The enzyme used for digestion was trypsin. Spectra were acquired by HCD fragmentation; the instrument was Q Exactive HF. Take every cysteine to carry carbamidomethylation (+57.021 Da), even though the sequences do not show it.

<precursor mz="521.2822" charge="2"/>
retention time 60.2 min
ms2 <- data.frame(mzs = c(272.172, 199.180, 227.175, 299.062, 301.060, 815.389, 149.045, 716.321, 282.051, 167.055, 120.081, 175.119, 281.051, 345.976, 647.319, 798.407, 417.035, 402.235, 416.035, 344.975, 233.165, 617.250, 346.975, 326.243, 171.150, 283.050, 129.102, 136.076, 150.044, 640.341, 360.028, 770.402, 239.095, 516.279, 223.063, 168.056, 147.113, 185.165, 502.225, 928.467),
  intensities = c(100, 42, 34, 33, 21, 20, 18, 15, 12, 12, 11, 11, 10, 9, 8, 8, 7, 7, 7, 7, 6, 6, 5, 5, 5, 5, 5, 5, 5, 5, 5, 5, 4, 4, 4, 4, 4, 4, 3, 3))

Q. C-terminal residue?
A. Arginine, symbol R.

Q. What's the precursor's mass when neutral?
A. In daltons, 1040.550, from (m/z − 1.00728) × 2.

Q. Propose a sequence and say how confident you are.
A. ILVVDDDPR (prob. 0.99)

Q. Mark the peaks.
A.
y1: 175.119
y2: 272.172
y4: 502.225
y5: 617.250
y6: 716.321
y7: 815.389
y8: 928.467
b2: 227.175
b3: 326.243
a2: 199.180

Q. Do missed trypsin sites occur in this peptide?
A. No, none.